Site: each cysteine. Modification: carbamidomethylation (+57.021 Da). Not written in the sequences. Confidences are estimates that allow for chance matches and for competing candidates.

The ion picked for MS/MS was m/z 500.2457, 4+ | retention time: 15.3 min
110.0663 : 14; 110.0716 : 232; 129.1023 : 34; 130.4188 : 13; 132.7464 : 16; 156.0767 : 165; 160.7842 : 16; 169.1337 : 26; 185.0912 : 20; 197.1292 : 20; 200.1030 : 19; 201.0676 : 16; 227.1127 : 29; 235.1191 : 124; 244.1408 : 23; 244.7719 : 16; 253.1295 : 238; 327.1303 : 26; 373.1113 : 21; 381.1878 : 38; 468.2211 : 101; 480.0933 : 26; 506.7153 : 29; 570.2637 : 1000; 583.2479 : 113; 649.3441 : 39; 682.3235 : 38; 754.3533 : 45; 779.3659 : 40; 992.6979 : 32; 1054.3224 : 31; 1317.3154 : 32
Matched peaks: 156.08: y1 | 253.13: y2 | 381.19: y4 | 468.22: y5 | 583.25: y6 | 682.32: y7 | 779.37: y8 | 244.14: b2 | 570.26: b5 | 754.35: b7 | 235.12: y2-H2O | 227.11: b2-NH3 | 169.13: PV-CO internal | 185.09: PS internal | 197.13: PV internal | 200.10: AQ internal | 327.13: PND internal | 649.34: PSHAQK internal | 110.07: immonium H
Match: SRPNDPSHAQKPVDSGAPH with an M+1 precursor
Probability correct: 90%
Molecular formula: C83H129N29O29 | Theoretical neutral mass: 1995.9511 Da | Protein: SH3 domain-containing protein 19 (SH3D19, Q5HYK7) | Location: 481-499 | Species: Homo sapiens | Stretches of unproven order: S1-R2, P3-D5, P6-S7, H8-K11, G16-A17

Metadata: The sample under study is from Homo sapiens. These are HCD spectra.